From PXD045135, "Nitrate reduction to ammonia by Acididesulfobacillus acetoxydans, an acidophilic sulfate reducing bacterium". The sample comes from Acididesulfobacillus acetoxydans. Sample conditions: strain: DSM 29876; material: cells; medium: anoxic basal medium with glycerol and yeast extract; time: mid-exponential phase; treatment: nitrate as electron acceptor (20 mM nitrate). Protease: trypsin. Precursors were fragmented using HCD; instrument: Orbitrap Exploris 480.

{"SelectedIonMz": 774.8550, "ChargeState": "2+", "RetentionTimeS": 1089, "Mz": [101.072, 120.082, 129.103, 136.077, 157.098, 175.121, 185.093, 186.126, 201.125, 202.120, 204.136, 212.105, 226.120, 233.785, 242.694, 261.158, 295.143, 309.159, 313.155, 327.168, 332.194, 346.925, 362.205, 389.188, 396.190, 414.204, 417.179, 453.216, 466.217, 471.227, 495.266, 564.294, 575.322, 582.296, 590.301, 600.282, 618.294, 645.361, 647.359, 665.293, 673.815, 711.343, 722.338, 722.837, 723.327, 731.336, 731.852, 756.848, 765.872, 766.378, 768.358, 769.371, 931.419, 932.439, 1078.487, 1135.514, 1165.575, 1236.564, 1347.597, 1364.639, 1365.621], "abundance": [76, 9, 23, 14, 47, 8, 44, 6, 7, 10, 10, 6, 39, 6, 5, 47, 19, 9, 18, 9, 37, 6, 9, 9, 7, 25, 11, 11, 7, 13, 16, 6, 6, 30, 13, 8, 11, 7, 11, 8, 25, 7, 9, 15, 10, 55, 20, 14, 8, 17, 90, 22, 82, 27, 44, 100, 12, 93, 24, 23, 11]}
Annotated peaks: {"101.072": "immonium Q", "120.082": "immonium F", "129.103": "y1-H2O", "136.077": "immonium Y", "157.098": "a2", "185.093": "b2", "186.126": "y2-H2O", "204.136": "y2", "226.120": "int PQ", "261.158": "y3", "295.143": "b3-H2O", "309.159": "int PQT-H2O", "313.155": "b3", "327.168": "int PQT", "332.194": "y4", "396.190": "b4-H2O", "414.204": "b4", "453.216": "b5-H2O", "466.217": "y9++", "471.227": "b5", "495.266": "y5", "582.296": "y6", "590.301": "a6", "600.282": "b6-H2O", "618.294": "b6", "673.815": "y13-H2O++", "711.343": "y7", "722.338": "y14-H2O++", "722.837": "y14-NH3++", "731.336": "y14++", "768.358": "y8", "931.419": "y9", "1078.487": "y10", "1135.514": "y11", "1236.564": "y12", "1347.597": "y13-NH3", "1364.639": "y13"}
Assignment: SPQTGFYGESYAGGK
Reliability: 99%
Modifications: none
Error: +4.0 ppm
Cleavages seen: 13 of 14
Protein match: Aldehyde ferredoxin oxidoreductase (DEACI_2789, A0A8S0W5Q3)
Residues: 100-114
Taxon: Acididesulfobacillus acetoxydans
Precursor neutral mass: 1547.695 Da